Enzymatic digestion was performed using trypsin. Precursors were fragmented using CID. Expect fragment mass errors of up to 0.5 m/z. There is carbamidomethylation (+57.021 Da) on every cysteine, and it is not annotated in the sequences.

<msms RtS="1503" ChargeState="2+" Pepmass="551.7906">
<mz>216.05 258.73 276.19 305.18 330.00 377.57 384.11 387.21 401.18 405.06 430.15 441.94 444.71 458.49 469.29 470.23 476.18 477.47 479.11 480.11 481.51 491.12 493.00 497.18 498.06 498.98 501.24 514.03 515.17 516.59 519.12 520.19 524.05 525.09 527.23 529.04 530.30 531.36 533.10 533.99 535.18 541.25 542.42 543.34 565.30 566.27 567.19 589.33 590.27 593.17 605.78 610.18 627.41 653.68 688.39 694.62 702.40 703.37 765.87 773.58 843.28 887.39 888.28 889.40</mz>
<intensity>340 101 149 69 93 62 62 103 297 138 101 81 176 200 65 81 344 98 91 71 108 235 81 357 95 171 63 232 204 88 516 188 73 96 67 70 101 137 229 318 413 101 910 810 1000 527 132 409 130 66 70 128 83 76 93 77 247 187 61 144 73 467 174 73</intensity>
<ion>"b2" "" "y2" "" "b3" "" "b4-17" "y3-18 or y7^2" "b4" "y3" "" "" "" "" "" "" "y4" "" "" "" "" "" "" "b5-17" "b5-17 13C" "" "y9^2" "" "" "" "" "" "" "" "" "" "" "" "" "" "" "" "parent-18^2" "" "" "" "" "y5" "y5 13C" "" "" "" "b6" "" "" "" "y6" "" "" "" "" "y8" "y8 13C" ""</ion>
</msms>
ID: TNNAILAEEK
Conf.: 99%
Mods: none | Chemical formula: C46H79N13O18 | Error: +0.0 ppm | Bond coverage: 8 of 9 | Observed mass: 1101.567 Da